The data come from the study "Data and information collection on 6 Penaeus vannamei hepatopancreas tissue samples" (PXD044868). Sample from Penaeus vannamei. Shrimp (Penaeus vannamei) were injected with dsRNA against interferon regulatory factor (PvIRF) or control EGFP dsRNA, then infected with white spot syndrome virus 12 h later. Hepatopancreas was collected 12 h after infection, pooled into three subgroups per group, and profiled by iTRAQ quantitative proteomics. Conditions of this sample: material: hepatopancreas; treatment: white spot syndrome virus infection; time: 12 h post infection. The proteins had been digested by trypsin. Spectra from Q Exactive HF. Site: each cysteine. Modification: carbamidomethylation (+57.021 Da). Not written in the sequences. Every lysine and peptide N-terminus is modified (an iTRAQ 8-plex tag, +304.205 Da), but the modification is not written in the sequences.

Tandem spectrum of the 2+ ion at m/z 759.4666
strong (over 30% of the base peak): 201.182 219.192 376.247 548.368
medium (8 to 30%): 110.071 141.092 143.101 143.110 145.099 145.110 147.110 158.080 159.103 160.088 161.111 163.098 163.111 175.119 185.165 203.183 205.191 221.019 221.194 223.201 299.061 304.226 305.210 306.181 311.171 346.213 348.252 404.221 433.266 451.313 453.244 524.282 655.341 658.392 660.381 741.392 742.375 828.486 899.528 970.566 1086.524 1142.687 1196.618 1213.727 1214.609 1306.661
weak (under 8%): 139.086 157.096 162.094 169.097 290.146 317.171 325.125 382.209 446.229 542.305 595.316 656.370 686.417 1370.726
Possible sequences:
- APAAAAAAAPK, probability 0.99
Mods: only the fixed ones
Formula: C54[13C]14H116N18[15N]2O18
Mass error: -0.0 ppm
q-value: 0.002
Source protein: 60S acidic ribosomal protein P0 (C7M84_022653, A0A3R7T0I1)
Position in protein: 283-293
Organism: Penaeus vannamei
Termini: one end was not made by the enzyme
Residues the ladder does not order: P2-A5
Fragment assignments: 376.247: b1, 548.368: y2, 305.210: tag ion, 451.313: y1, 1142.687: y10, 453.244: internal PAAAAA, 348.252: a1, 899.528: b8, 970.566: b9, 311.171: internal PAAA, 828.486: b7, 382.209: internal PAAAA, 686.417: b5